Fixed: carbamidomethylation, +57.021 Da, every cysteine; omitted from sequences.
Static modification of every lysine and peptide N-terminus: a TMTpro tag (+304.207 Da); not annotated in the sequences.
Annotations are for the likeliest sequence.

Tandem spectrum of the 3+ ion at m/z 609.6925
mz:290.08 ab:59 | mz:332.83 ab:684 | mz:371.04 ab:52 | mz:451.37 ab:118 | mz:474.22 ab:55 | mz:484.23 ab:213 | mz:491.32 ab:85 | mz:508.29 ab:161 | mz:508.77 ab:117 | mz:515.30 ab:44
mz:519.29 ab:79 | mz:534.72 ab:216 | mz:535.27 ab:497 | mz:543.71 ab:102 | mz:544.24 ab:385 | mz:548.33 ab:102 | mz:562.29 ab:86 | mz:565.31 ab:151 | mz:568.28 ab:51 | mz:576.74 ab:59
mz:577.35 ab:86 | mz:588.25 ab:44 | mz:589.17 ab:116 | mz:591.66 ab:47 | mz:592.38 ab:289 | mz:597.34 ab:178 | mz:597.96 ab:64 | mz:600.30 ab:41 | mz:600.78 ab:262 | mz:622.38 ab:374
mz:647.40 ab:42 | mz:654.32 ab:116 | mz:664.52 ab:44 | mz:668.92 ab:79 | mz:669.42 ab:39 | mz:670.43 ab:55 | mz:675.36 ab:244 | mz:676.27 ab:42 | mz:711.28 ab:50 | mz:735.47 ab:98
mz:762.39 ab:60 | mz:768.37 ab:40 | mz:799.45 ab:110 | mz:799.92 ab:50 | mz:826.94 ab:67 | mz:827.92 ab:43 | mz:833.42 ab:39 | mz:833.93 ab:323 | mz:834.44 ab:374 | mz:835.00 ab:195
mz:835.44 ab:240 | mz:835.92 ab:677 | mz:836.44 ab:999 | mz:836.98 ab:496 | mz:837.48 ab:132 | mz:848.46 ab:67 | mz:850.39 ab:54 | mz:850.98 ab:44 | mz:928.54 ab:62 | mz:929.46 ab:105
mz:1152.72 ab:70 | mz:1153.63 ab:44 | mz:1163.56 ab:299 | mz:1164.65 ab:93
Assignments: 664.52: y3 +GKR | 332.83: y3++ | 1152.72: y7 | 668.92: y9++ +AI | 491.32: b2 +GE | 562.29: b3 +A | 675.36: b4 +I | 1163.56: b8 | 826.94: b10++ +GK | 762.39: y4-NH3 | 544.24: b3-H2O | 676.27: b4 isotope | 1153.63: y7 isotope | 1164.65: b8 isotope
Likeliest peptide: GEAIPYIDGKR, probability 0.95
PTMs: only the fixed ones | Calculated monoisotopic mass: 1826.0547 Da | Cleavages seen: 5 of 10 | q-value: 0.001 | Protein's organism: Streptomyces formicae | Observed mass: 1826.056 Da | Stretches of unproven order: G1-E2, P5-D8, G9-K10

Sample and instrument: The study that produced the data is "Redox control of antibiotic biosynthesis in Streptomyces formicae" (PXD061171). Sample: Streptomyces formicae. Recorded for this sample: material: whole-cell biomass; medium: SFM agar; time: 5 days growth. Protease for the digest: trypsin. Acquisition details: instrument Orbitrap Eclipse, fragmentation CID. Fragment masses are of low resolution, good to about 0.5 m/z.